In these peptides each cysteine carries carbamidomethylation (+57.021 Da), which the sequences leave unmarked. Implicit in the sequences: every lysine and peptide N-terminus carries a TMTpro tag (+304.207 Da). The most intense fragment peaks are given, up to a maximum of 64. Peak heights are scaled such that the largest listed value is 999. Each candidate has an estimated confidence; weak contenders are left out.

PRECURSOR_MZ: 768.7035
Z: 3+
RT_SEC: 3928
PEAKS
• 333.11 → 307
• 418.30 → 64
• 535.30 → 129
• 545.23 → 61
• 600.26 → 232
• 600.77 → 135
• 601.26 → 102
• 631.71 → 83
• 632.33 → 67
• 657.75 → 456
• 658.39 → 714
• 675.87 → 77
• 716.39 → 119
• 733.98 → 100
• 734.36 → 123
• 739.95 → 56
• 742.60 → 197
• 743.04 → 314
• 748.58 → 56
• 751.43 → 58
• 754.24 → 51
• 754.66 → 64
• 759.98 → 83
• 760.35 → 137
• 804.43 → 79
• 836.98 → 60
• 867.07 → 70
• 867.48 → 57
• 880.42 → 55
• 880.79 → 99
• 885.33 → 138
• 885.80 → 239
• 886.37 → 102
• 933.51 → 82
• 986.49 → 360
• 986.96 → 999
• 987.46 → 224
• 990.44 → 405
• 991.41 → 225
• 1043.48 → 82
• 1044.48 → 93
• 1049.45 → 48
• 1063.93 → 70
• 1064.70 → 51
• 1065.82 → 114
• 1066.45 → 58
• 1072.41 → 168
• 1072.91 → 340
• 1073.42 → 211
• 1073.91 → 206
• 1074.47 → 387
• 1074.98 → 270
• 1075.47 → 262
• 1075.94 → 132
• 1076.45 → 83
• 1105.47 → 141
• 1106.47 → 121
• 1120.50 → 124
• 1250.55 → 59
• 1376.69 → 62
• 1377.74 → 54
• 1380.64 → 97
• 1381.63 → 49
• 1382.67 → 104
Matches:
* TEGPWDDRGPAWSPDGTR	secure
Modifications: only the fixed ones; Molecular formula: C94[13C]7H147N27[15N]2O33; Calculated mass: 2303.0892 Da; Precursor mass error: -0.2 ppm; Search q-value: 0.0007; Protein match: TolB protein (KY5_0227c, A0A291Q171); Residues: 133-150; Measured neutral mass: 2303.089 Da; Order not fixed by the main ion series: T1-E2, G3-D6, G9-W12, P14-D15, G16-T17
Annotated peaks: 333.11 (y3+); 535.30 (b2+); 545.23 (y5+); 600.26 (y11++); 632.33 (y6+); 657.75 (y12++); 836.98 (b12++); 880.79 (b13++); 885.80 (y16++); 986.49 (y9+ or b15++); 990.44 (b6+); 991.41 (b6+ iso1); 1043.48 (y10+); 1065.82 (b17++); 1105.47 (b7+); 1106.47 (b7+ iso1)

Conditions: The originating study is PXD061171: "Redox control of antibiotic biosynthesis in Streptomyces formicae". Organism(s): Streptomyces formicae. Proteins were cut into peptides with trypsin. These are CID spectra acquired on Orbitrap Eclipse. Expect fragment mass errors of up to 0.5 m/z.